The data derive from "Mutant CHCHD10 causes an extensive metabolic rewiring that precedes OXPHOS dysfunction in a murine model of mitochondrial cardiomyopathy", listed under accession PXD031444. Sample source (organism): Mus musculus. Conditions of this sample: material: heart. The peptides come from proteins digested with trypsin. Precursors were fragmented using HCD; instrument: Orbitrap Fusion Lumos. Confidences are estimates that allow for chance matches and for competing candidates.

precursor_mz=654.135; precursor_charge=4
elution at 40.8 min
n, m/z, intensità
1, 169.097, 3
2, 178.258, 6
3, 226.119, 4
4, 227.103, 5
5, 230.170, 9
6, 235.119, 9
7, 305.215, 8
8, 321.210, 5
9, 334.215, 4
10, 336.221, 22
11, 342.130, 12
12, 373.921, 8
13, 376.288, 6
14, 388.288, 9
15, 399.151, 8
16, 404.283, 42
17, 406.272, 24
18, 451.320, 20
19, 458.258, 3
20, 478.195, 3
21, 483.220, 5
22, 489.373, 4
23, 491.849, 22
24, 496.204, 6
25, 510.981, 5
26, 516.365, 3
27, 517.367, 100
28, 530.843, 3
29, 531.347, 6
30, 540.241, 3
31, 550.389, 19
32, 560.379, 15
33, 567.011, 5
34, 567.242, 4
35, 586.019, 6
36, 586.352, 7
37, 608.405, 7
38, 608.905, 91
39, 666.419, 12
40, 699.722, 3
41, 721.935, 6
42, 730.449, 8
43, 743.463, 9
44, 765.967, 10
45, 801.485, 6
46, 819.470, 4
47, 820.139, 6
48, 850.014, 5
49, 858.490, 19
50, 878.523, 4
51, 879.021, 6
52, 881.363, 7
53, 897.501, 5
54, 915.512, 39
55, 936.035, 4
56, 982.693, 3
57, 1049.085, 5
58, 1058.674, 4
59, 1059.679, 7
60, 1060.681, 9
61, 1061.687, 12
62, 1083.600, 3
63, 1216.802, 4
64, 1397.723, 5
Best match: (+304.21)-VIPEN(+0.98)GPAAQDPHK(+304.21)VK(+304.21) (confidence 0.99)
Formula: C99[13C]21H196N24[15N]6O33
Calculated mass: 2612.5108 Da
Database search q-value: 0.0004
Protein match: 2-oxoglutarate dehydrogenase complex component E1 (Ogdh, Q60597)
Protein positions: 884-899
Species: Mus musculus
Observed mass: 2612.511 Da
Order taken from the database: P3-E4
Fragment matches: 517.37 (b2), 608.91 (y5++), 404.28 (b1), 915.51 (b6), 406.27 (y5+++), 491.85 (y3++), 451.32 (y1), 858.49 (b5), 550.39 (y2), 560.38 (y4++), 666.42 (y6++), 342.13 (int(PEN(+0.98))), 765.97 (y8++), 235.12 (int(PH)), 743.46 (b4), 305.22 (intact tag), 373.92 (y4+++), 399.15 (int(PEN(+0.98)G)), 730.45 (y7++), 586.35 (y11+++ iso1), 376.29 (a1), 801.49 (y9++), 721.94 (y7-NH3++), 496.20 (int(PEN(+0.98)GP)), 879.02 (y11++ iso1), 586.02 (y11+++), 567.01 (y10+++), 1397.72 (b11), 897.50 (b6-H2O), 850.01 (y10++), 1049.09 (y14++), 227.10 (int(PE)), 510.98 (y8+++), 483.22 (int(PAAQD)), 226.12 (int(GPA)), 878.52 (y11++), 567.24 (int(PEN(+0.98)GPA)), 489.37 (a2), 936.04 (y12++), 1216.80 (y5), 169.10 (int(PA)), 699.72 (y14+++), 1083.60 (b8), 982.69 (y3)